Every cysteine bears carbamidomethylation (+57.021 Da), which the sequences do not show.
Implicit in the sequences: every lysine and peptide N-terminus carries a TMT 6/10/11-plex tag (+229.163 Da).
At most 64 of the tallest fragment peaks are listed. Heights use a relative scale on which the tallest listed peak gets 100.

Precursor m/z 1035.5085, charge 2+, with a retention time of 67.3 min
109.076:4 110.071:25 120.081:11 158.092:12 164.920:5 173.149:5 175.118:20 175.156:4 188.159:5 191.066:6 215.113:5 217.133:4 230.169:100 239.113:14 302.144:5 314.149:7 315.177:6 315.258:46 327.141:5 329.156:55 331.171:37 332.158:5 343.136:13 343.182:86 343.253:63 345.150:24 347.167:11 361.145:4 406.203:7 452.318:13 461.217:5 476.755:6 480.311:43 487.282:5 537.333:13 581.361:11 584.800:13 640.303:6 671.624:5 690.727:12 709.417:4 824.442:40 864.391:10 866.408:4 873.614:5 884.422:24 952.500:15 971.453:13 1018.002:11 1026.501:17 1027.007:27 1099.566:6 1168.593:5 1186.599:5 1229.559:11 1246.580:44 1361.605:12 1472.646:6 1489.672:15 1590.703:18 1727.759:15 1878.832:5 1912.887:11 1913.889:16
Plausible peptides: {"LHTQDQFSPFSFSSGR": "99%"}
Modifications: only the fixed ones | Formula: C90[13C]4H137N24[15N]O28 | Theoretical neutral mass: 2069.0169 Da | Error: -7.0 ppm | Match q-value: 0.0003 | From protein: Methylcrotonoyl-CoA carboxylase subunit alpha, mitochondrial (Mccc1, Q99MR8) | Location: 524-539 | Taxon: Mus musculus | Measured neutral mass: 2069.002 Da
Fragment assignments:
imm. H 110.071
imm. F 120.081
y1-NH3+ 158.092
y1+ 175.118
y2-NH3+ 215.113
intact tag 230.169
int(HT) 239.113
y3-NH3+ 302.144
int(FSP-H2O) 314.149
a1+ 315.258
int(FSP) 332.158
b1+ 343.253
y4+ 406.203
a2+ 452.318
b2+ 480.311
b3+ 581.361
b8-H2O++ 584.800
y6+ 640.303
b4+ 709.417
b5+ 824.442
y15++ 864.391
y8-H2O+ 866.408
y8+ 884.422
b6+ 952.500
y9+ 971.453
precursor-H2O++ 1026.501
precursor-NH3++ 1027.007
b7+ 1099.566
b8-H2O+ 1168.593
b8+ 1186.599
y11-NH3+ 1229.559
y11+ 1246.580
y12+ 1361.605
y13-NH3+ 1472.646
y13+ 1489.672
y14+ 1590.703
y15+ 1727.759

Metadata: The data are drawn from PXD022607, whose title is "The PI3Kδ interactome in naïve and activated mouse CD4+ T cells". The sample analysed here came from Mus musculus. Sample details: material: CD4+ T cell blasts; extract: streptavidin affinity purification; mixed: p110δ-AviTag vs control pull-down, unstimulated vs TCR-stimulated. Proteolysis was carried out with trypsin. Instrument used: Q Exactive Plus. Fragmentation used: HCD.